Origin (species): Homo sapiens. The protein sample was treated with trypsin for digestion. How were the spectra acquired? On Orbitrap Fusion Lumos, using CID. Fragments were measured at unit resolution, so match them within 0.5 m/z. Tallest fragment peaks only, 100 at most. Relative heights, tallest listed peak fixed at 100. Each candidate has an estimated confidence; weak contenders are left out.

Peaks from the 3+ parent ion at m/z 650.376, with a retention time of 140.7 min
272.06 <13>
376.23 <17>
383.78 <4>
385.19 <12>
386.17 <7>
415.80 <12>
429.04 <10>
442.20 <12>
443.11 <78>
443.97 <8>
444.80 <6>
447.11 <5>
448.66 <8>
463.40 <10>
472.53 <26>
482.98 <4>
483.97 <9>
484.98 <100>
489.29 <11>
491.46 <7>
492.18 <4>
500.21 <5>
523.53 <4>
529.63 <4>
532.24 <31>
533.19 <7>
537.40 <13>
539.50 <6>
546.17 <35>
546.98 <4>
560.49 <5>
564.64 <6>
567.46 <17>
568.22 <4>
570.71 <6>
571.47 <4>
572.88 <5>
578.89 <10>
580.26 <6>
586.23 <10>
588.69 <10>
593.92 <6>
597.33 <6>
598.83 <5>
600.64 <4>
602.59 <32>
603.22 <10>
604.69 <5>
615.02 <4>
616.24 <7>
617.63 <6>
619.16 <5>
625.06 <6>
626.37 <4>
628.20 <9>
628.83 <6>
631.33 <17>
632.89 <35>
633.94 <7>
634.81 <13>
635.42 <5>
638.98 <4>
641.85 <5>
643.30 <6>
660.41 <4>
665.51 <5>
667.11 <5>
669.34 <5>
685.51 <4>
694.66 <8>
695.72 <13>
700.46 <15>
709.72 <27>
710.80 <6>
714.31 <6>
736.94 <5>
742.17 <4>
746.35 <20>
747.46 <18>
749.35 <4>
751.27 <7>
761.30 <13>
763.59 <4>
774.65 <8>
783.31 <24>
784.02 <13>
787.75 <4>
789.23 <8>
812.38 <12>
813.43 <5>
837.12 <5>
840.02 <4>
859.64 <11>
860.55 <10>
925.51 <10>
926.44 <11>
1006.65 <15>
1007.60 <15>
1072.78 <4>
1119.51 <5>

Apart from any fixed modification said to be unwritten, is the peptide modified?
Yes. Reportable: oxidation on M2 and a TMT 6/10/11-plex tag on K3.

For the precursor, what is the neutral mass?
Neutral mass: 1948.106 Da; formula: (m/z − 1.00728) × 3.

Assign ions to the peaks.
272.06 [y2 +PR]; 385.19 [y3 +L]; 532.24 [y4 +F]; 631.33 [y5 +V]; 746.35 [y6 +D]; 1006.65 [y8 +FL]; 1119.51 [y9 +I]; 837.12 [y12++ +K(+229.16)PV]; 415.80 [b5++]; 546.17 [b7++ +IF]; 602.59 [b8++ +L]; 709.72 [b10++ +DV]; 783.31 [b11++ +F]; 616.24 [b3-H2O]; 714.31 [b4-NH3]; 812.38 [b5-H2O]; 925.51 [b6-H2O]; 926.44 [b6-NH3]; 700.46 [b10-H2O++]; 533.19 [y4 iso1]

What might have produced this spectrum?
1. EM(+15.99)K(+229.16)PVIFLDVFLPR, probability 99%